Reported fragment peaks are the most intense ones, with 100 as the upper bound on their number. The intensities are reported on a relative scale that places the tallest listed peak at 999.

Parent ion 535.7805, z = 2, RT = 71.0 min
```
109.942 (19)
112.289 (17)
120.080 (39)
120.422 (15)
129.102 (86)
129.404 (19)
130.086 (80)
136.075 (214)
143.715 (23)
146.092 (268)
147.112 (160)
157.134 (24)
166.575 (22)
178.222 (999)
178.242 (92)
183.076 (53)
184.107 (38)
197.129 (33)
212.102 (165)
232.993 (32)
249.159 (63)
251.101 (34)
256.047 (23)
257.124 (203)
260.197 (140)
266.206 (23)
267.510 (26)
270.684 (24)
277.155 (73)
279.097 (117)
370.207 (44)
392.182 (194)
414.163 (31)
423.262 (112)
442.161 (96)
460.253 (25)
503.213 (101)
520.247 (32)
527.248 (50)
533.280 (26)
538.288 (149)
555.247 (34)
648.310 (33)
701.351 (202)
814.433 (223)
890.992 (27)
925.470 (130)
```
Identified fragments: {"y1 +K": 147.112, "y2 +L": 260.197, "y3 +Y": 423.262, "y4 +D": 538.288, "y5 +Y": 701.351, "y6 +L": 814.433, "b2 +[+57.0215]-AQ": 257.124, "b3 +L": 370.207, "b4 +Y": 533.280, "b5 +D": 648.310, "y1-H2O": 129.102, "y1-NH3": 130.086, "y7-NH3": 925.470, "int LYD": 392.182, "int YDY": 442.161, "int LYDY": 555.247, "Y immonium": 136.075}
Call: [+57.0215]-AQLYDYLK, probability 75%; another sequence or form, probability 25%
Observed mass: 1069.546 Da

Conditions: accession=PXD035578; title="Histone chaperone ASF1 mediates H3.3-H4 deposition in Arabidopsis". The specimen is from Arabidopsis thaliana. Experimental condition: strain: Col-0; method: IP-MS, 140 min gradient, Orbitrap. Protease for the digest: trypsin. Fragmentation was carried out by HCD.